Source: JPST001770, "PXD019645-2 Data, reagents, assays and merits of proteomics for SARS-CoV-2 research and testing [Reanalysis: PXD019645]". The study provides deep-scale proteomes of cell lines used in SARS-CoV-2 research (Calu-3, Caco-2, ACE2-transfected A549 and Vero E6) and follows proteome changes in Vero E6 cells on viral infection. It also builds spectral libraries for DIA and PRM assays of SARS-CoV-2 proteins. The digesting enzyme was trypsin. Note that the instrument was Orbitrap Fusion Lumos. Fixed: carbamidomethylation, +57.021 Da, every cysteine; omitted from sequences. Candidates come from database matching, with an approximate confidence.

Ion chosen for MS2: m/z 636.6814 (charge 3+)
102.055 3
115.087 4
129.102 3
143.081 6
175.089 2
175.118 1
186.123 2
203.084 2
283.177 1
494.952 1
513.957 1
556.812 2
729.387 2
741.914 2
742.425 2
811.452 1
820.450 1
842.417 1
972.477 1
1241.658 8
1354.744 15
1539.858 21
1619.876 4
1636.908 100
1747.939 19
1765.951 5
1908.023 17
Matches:
  AAEPGKLEQVRPQELSR (0.99)
Formula: C81H138N26O27 | Monoisotopic mass: 1907.0225 Da | Error: -0.1 ppm | Share of listed intensity explained: 93% | Cleavages seen: 9 of 16 | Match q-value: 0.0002
Fragment matches: y14+ at 1636.908 | y13+ at 1539.858 | y15-H2O+ at 1747.939 | parent+ at 1908.023 | y11+ at 1354.744 | y10+ at 1241.658 | b2+ at 143.081 | y15+ at 1765.951 | a2+ at 115.087 | y14-NH3+ at 1619.876 | immonium E at 102.055 | y12++ at 741.914 | y9++ at 556.812 | y6+ at 729.387 | int. GK at 186.123 | y1+ at 175.118 | int. PGK at 283.177